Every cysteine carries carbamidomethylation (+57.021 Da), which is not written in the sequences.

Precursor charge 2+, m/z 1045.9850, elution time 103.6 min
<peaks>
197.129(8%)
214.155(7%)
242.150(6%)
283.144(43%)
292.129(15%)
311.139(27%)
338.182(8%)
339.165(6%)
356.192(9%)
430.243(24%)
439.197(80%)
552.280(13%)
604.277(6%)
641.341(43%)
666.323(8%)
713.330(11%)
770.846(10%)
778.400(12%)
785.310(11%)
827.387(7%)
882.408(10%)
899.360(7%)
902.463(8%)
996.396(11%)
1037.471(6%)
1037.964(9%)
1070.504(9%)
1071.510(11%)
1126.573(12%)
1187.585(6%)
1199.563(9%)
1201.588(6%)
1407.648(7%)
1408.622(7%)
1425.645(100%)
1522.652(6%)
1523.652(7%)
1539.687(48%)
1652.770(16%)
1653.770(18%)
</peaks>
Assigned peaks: y3 (430.243), y5 (641.341), y6 (778.400), y8 (1070.504), y11 (1425.645), y11²⁺ (713.330), y12 (1539.687), y13 (1652.770), b2 (311.139), b3 (439.197), b4 (552.280), b5 (666.323), y11-NH3 (1408.622), y12-NH3 (1522.652), y14-NH3²⁺ (882.408), a2 (283.144), prec-NH3²⁺ (1037.471), int QI-CO (214.155), int QI (242.150), int YQ (292.129), int QIN (356.192), int PEEYEH (785.310), prec-NH3²⁺ M+1 (1037.964), y8 M+1 (1071.510), y12-NH3 M+1 (1523.652), y13 M+1 (1653.770)
Leading candidate: FYQINPEEYEHPNPWK (high)
Modified residues: none; Monoisotopic mass: 2089.9534 Da; Explained intensity: 83%; Measured neutral mass: 2089.955 Da; Order taken from the database: F1-Y2, P6-E8, Y9-E10, P12-N13, P14-K16

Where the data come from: Biological source: Homo sapiens. The sample: strain: LoVo. The proteins underwent trypsin digestion. The fragments were produced by HCD.